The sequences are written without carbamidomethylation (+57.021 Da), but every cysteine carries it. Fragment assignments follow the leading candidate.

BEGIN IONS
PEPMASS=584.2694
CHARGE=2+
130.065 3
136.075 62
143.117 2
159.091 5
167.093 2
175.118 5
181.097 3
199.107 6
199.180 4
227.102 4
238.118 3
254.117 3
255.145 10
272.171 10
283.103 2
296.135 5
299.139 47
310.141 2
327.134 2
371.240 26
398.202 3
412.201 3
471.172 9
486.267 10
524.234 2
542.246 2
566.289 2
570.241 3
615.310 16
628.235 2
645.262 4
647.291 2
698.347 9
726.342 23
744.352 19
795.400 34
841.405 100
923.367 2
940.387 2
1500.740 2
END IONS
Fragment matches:
mz,ion
175.118,y1 +R
272.171,y2 +P
371.240,y3 +V
486.267,y4 +D
615.310,y5 +E
744.352,y6 +T[Formyl]
841.405,y7 +P
327.134,b2 +YY
255.145,y2-NH3
726.342,y6-H2O
412.201,y7-H2O^2
299.139,a2
199.107,int. PT[Formyl]-CO
227.102,int. PT[Formyl]
471.172,int. PT[Formyl]ED
570.241,int. PT[Formyl]EDV
136.075,immonium Y
Plausible peptides:
#1 YYPT[Formyl]EDVPR	good
Modified residues: formylation on T4; Molecular formula: C53H74N12O18; Calculated mass: 1166.5244 Da; Error: -0.1 ppm; Cleavages seen: 7 of 8; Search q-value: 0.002; From protein: Large ribosomal subunit protein eL6 (Rpl6, P47911); Residues: 123-131; Observed mass: 1166.524 Da

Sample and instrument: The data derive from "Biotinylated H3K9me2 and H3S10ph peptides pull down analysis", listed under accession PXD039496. Sample: Mus musculus. The protease here was trypsin. The instrument was Orbitrap Fusion Lumos. Charge deconvolution was applied to those fragments whose charge was readable.